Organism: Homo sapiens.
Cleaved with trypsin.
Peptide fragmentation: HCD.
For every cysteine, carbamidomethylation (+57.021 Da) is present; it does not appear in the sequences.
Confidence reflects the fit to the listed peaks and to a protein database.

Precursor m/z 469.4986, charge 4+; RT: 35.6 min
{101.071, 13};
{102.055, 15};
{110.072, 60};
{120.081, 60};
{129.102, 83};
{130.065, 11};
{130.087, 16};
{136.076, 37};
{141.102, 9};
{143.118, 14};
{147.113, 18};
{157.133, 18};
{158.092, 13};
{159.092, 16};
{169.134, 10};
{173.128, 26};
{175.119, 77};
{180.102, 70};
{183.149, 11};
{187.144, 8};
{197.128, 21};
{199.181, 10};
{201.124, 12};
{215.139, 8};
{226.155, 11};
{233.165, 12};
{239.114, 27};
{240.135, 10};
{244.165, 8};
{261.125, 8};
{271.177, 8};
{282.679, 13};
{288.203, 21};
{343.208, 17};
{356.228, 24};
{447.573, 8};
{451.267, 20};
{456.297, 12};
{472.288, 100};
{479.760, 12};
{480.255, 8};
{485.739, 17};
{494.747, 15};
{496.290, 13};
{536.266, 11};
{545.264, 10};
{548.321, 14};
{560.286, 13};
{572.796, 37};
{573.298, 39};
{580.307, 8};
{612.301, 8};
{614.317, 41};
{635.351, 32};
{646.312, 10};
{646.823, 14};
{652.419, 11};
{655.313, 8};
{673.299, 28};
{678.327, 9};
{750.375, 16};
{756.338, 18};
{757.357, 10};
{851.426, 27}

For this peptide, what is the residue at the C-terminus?
Arginine, R.

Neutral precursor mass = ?
That works out to 1873.965 Da: (m/z − 1.00728) × 4.

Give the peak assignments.
y1+ at 175.119, b2-H2O++ at 120.081, immonium H at 110.072, immonium Y at 136.076, y5+ at 635.351, y7+ at 851.426, b3+ at 356.228, y2+ at 288.203, y3+ at 451.267, y8-H2O++ at 485.739, y6+ at 750.375, y8++ at 494.747, y4+ at 548.321, y1-NH3+ at 158.092, immonium Q at 101.071, b5-CH4SO+ at 496.290, b5+ at 560.286, y9-H2O++ at 536.266, y9++ at 545.264, b2-NH3+ at 240.135, b11-NH3++ at 612.301, y2-NH3+ at 271.177

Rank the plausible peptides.
KQVM[Oxidation]GLITHTDSPYIR
Assignment confidence: confident, 99%

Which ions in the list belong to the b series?
b3 and b5.

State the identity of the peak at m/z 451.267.
The peak at m/z 451.267 belongs to y3+, i.e. the last 3 residues (YIR), charge 1+.

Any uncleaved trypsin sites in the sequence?
Number missed: 1, directly after K1.